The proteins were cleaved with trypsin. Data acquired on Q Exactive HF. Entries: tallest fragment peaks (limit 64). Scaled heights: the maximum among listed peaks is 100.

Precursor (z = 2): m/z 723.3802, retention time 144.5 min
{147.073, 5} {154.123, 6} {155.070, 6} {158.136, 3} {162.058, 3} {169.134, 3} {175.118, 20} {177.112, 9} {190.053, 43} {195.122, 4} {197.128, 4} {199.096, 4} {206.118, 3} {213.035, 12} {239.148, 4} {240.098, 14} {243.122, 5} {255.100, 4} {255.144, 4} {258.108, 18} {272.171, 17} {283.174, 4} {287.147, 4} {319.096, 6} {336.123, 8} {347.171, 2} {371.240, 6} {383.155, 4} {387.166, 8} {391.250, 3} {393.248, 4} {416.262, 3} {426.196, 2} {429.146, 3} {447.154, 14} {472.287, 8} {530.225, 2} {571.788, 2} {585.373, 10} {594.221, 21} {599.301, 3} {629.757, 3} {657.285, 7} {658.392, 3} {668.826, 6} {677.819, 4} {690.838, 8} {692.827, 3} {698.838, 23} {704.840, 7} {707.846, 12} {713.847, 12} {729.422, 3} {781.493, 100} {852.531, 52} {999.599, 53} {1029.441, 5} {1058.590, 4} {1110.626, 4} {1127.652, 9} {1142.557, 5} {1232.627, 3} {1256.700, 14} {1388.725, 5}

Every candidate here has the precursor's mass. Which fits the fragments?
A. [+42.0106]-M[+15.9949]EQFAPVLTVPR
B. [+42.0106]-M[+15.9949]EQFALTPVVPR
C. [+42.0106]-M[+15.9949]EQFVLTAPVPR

A, namely [+42.0106]-M[+15.9949]EQFAPVLTVPR.

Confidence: secure, 99%
Fragment ions:
162.058 a1
169.134 internal PV-CO
175.118 y1
190.053 b1
197.128 internal PV
240.098 internal EQ-H2O
255.100 b2-CH4SO
255.144 y2-NH3
258.108 internal EQ
272.171 y2
319.096 b2
347.171 internal QFA
371.240 y3
383.155 b3-CH4SO
391.250 y7++
429.146 b3-H2O
447.154 b3
472.287 y4
530.225 b4-CH4SO
585.373 y5
594.221 b4
781.493 y7
852.531 y8
999.599 y9
1110.626 y10-NH3
1127.652 y10
1256.700 y11